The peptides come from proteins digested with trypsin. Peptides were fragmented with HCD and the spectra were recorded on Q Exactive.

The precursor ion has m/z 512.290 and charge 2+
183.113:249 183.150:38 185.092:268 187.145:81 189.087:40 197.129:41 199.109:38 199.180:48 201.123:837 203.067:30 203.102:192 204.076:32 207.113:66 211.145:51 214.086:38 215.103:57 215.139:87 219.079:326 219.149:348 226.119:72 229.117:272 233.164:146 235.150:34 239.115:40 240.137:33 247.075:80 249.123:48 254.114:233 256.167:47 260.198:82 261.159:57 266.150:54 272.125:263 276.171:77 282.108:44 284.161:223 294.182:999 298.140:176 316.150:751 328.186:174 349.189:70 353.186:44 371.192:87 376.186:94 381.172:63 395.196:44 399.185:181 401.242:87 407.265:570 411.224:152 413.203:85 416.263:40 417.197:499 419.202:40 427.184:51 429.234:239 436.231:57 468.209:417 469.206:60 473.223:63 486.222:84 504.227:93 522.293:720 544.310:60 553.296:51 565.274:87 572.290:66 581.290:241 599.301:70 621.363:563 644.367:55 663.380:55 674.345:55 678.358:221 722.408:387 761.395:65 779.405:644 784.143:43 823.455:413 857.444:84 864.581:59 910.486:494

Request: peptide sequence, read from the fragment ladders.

The precursor at m/z 512.290 with charge 2+ has a neutral mass of 1022.565 Da.

In the y series, reading runs from the C-terminus and begins at water plus a proton (19.018):
y2 294.182: +275.164 = a gap that fits F + K (order open)
y3 407.265: +113.083 = L/I
y4 522.293: +115.028 = D
y5 621.363: +99.070 = V
y6 722.408: +101.045 = T
y7 823.455: +101.047 = T
y8 910.486: +87.031 = S
From the last y ion to the whole peptide (MH+): 113.09 = L/I

Together the steps give LSTTVDL{275.164}, with each open stretch written as its mass. Each L may be isoleucine.

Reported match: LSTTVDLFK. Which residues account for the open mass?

Gap 275.164 -> FK (275.163)
Calculated mass 1022.565 Da; observed 1022.565 Da.

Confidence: high, 99%
Peaks accounted for:
294.182 y_2+
201.123 b_2+
316.150 internal-TVD
522.293 y_4+
407.265 y_3+
621.363 y_5+
417.197 internal-TTVD
910.486 y_8+
823.455 y_7+
722.408 y_6+
183.113 b_2-H2O+
429.234 internal-TVDL
284.161 b_3-H2O+
298.140 internal-TVD-H2O
328.186 internal-VDL
376.186 internal-DLF
276.171 y_2-H2O+
599.301 b_6-H2O+
Looks chimeric with: FVTLEFNR/2 at m/z 513.27, with y_3+ 436.231, y_4+ 565.274, y_5+ 678.358, y_6+ 779.405